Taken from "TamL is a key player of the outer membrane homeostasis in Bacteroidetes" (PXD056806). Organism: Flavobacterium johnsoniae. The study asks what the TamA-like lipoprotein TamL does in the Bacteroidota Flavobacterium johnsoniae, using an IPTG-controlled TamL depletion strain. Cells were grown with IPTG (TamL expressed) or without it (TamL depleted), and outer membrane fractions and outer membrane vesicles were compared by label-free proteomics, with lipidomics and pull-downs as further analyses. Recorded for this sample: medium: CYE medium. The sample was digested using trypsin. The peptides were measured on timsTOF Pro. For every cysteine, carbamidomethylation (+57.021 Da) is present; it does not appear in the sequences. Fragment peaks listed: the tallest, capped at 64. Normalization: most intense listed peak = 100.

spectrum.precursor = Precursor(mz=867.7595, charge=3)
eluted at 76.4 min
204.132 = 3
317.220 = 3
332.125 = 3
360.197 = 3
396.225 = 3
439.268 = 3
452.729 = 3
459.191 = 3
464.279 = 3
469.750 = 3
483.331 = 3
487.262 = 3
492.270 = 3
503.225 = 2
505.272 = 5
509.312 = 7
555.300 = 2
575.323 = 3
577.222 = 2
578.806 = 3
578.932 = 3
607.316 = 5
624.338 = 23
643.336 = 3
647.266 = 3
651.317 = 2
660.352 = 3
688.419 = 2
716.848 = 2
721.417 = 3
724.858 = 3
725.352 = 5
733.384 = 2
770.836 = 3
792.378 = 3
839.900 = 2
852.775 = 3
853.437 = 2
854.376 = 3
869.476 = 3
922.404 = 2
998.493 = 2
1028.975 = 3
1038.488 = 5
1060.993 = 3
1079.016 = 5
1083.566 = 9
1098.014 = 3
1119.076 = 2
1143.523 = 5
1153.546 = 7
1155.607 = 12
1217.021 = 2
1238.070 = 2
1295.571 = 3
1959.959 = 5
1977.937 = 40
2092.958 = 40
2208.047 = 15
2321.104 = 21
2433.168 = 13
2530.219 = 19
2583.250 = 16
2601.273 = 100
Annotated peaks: 2092.958 is y18, 1977.937 is y17, 624.338 is b6, 2530.219 is y22, 2433.168 is y21, 1153.546 is b11, 509.312 is b5, 505.272 is y9++, 1038.488 is y18-NH3++, 607.316 is b6-NH3, 1959.959 is y17-H2O, 469.750 is y8++, 396.225 is b4, 317.220 is y3, 204.132 is y2, 643.336 is y11++, 578.806 is y10++, 724.858 is y12++, 839.900 is y14++
Proposed sequence: APLNLDPAMTEYEFANHIQELGK
P(correct): 0.99
Could also be: n/a
Chemical formula: C116H177N29O37S; Calculated monoisotopic mass: 2600.2581 Da; Mass error: -0.5 ppm; Matched intensity: 40%; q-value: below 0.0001; Precursor neutral mass: 2600.257 Da; Residues the ladder does not order: L3-N4, P7-M9, T10-E11, N16-E20, G22-K23